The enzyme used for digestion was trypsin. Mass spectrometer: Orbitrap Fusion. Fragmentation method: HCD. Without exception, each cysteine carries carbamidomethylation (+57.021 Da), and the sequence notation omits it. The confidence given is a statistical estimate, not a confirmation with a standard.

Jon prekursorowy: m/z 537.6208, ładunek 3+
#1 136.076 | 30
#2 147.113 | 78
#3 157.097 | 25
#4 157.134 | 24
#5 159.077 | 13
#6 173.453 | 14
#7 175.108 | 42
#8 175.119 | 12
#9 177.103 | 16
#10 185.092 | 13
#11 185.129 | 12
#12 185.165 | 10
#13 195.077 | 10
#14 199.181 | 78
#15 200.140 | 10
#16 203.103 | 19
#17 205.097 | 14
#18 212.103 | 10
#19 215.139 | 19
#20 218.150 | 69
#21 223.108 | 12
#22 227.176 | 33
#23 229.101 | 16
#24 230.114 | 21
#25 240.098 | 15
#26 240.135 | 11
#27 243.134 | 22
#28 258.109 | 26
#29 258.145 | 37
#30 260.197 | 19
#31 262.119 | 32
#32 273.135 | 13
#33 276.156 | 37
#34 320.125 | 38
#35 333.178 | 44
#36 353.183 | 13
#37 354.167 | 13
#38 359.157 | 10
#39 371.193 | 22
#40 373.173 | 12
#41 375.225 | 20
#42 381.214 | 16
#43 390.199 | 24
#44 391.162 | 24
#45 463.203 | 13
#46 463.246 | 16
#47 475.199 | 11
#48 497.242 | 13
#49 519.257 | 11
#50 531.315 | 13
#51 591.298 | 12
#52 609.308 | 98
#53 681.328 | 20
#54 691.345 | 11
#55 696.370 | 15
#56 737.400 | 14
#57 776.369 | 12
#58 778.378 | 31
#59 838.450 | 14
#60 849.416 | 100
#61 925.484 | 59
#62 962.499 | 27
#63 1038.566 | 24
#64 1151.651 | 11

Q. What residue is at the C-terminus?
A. Lysine, K.

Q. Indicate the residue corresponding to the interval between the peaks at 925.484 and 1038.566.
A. Measured gap 113.082 versus residue mass 113.084: a match to leucine or isoleucine (L/I).

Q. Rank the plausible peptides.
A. {"TTQELISTKPMYAK": "high"}

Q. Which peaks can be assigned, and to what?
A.
ion	m/z
y1 +K	147.113
y2 +A	218.150
y3 +Y	381.214
y5 +PM	609.308
y6 +K	737.400
y7 +T	838.450
y8 +S	925.484
y8^2	463.246
y9 +I	1038.566
y10 +L	1151.651
b2 +TT	203.103
y2-18	200.140
y12-17^2	696.370
b2-18	185.092
a2	175.108
internal-QEL-18	353.183
internal-TQE	359.157
internal-QEL	371.193
internal-PMYA	463.203
immonium Y	136.076

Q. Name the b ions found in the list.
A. b2.

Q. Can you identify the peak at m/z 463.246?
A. The signal at m/z 463.246 corresponds to y8^2, namely the last 8 residues (STKPMYAK), charge 2+.